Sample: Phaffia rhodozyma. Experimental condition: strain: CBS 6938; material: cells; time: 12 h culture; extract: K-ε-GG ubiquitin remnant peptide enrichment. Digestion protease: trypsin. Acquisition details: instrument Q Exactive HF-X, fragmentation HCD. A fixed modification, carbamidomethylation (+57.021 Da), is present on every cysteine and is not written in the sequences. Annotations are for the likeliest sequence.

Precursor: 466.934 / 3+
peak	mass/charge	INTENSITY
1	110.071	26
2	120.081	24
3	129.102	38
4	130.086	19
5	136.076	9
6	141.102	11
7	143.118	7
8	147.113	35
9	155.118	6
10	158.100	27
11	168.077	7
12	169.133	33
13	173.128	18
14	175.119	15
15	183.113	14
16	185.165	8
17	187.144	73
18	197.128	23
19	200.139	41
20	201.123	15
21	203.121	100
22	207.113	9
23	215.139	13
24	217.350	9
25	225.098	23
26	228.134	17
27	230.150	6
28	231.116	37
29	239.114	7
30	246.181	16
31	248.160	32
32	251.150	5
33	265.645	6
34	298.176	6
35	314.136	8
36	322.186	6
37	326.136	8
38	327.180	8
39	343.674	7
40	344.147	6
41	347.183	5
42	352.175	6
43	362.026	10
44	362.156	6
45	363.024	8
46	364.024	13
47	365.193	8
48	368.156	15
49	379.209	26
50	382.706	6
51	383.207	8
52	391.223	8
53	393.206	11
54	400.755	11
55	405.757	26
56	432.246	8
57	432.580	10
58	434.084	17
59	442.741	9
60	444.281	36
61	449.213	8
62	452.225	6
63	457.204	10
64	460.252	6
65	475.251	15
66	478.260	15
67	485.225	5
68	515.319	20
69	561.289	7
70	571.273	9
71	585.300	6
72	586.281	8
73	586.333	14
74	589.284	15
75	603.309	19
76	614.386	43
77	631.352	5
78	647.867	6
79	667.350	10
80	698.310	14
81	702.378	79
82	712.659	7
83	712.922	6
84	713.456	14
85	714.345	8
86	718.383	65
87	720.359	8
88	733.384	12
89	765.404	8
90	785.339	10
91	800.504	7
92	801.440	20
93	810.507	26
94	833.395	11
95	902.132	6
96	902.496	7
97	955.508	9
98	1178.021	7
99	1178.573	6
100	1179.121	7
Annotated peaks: imm H 110.07; y1-H2O 129.10; y1-NH3 130.09; y1 147.11; a2 200.14; b2 228.13; y2-H2O 230.15; y2 248.16; int(PVT) 298.18; b6++ 343.67; int(HSH-H2O) 344.15; b3-H2O 347.18; int(HSH) 362.16; b3 365.19; y11+++ 391.22; b7++ 393.21; y8++ 405.76; b8++ 442.74; y4 444.28; b4 452.23; b9++ 478.26; y5 515.32; a5 561.29; b5-H2O 571.27; y11++ 586.33; b5 589.28; y6 614.39; y7 713.46; y8 810.51; b9 955.51
Assignment: NLHSHPVVAPVTK - 0.99
Modified residues: none; Monoisotopic mass: 1397.7779 Da; Cleavages seen: 10 of 12; Source protein: Dolichyl-phosphate-mannose--protein mannosyltransferase (A0A0F7SNL3); Protein positions: 507-519; Species: Phaffia rhodozyma; Order not shown by the fragments: N1-L2, P10-V11